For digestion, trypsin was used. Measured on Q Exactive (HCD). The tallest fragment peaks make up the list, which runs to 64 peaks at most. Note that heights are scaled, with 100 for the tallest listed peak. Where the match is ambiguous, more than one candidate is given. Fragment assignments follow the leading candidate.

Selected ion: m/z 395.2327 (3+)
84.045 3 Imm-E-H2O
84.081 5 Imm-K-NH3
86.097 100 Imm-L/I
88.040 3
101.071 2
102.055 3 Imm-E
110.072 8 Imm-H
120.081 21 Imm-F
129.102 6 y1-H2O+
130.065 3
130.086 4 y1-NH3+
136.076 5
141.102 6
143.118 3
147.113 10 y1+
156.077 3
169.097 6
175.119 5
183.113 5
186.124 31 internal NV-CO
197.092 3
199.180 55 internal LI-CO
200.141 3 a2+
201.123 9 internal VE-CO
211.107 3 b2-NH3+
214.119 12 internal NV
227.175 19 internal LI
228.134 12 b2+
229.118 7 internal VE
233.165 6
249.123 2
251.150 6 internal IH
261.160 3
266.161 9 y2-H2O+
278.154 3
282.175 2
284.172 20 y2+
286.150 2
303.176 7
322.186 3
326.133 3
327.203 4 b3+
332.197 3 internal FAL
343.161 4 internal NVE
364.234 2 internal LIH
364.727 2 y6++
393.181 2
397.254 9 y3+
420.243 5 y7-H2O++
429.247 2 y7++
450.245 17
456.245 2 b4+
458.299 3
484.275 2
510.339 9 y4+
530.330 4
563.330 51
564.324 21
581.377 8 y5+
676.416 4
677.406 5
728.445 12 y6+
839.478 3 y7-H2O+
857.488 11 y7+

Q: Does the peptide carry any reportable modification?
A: No modifications to list.

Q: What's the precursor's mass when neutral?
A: The expression (m/z − 1.00728) × 3 evaluates to 1182.676 Da.

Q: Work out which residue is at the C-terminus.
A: Lysine, K.

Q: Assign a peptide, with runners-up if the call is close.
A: INVEFALIHK, high, 90%; else LNVEFALIHK, very low, 5%

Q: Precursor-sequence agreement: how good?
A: Calculation gives m/z 395.2326, hence an error of +0.1 ppm.

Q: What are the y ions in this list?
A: y1, y2, y3, y4, y5, y6 and y7.